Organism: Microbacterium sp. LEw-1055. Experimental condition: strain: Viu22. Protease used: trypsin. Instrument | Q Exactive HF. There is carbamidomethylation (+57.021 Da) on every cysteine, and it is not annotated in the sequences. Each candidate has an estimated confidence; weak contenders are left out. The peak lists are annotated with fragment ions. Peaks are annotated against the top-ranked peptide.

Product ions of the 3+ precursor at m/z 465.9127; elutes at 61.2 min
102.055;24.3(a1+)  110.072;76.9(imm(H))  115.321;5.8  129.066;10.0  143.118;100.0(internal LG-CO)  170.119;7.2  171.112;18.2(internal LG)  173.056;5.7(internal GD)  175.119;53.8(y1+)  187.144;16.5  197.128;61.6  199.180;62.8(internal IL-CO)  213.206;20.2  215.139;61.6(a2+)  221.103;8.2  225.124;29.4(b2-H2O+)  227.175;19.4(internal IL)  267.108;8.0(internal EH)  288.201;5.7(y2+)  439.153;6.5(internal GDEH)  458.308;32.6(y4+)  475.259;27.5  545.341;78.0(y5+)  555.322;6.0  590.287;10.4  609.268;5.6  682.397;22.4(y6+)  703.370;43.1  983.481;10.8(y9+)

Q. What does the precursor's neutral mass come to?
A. 1394.716 Da, i.e. (m/z − 1.00728) × 3.

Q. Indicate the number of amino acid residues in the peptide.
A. 13 residues in total.

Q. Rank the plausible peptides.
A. ELGLGDEHSGILR (0.99)

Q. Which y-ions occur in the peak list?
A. y1, y2, y4, y5, y6 and y9.

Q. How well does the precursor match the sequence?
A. Against the calculated m/z of 465.9124, the error is +0.6 ppm.

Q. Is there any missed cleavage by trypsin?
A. The peptide contains none.